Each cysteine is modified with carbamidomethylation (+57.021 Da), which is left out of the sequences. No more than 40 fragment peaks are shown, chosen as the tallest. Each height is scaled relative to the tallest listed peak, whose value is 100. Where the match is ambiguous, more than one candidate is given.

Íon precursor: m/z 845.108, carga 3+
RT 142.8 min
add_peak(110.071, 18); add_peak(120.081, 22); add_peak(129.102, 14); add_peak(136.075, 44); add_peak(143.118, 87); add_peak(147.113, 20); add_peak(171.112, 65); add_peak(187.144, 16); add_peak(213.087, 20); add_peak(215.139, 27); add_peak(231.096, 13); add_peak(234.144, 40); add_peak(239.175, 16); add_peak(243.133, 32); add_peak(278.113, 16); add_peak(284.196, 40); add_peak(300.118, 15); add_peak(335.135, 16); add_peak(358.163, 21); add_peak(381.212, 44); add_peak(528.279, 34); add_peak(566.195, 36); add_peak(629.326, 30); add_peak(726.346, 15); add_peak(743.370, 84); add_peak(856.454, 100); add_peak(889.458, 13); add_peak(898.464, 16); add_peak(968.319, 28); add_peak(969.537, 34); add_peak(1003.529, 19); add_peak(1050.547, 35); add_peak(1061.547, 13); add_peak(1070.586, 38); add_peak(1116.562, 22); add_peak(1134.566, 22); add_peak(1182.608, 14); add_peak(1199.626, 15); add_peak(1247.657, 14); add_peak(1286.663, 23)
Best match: GLLEDPIHTGTLSETLINTFFSK
Conf.: 99%
Theoretical neutral mass: 2532.3112 Da; Matched intensity: 80%; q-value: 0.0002; Residues the ladder does not order: G1-L2, E4-I7, H8-T11
Identified fragments: 147.113 [y1]; 234.144 [y2]; 381.212 [y3]; 528.279 [y4]; 629.326 [y5]; 743.370 [y6]; 856.454 [y7]; 969.537 [y8]; 1070.586 [y9]; 1199.626 [y10]; 1286.663 [y11]; 898.464 [y16++]; 171.112 [b2]; 284.196 [b3]; 1134.566 [b11]; 1247.657 [b12]; 1003.529 [b19++]; 129.102 [y1-H2O]; 726.346 [y6-NH3]; 1182.608 [y10-NH3]; 889.458 [y16-H2O++]; 1116.562 [b11-H2O]; 143.118 [a2]; 187.144 [internal-TL-CO]; 213.087 [internal-DP]; 215.139 [internal-TL]; 231.096 [internal-ET]; 243.133 [internal-LE]; 110.071 [immonium H]; 120.081 [immonium F]

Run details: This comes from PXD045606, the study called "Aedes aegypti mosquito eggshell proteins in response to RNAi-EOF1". The sample comes from Aedes aegypti aegypti. The sample: material: eggshell from mature ovarian follicles; extract: 6 M guanidine hydrochloride extraction, gel band; time: 4 days after blood meal. The protein sample was treated with trypsin for digestion. Data acquired on Q Exactive Plus.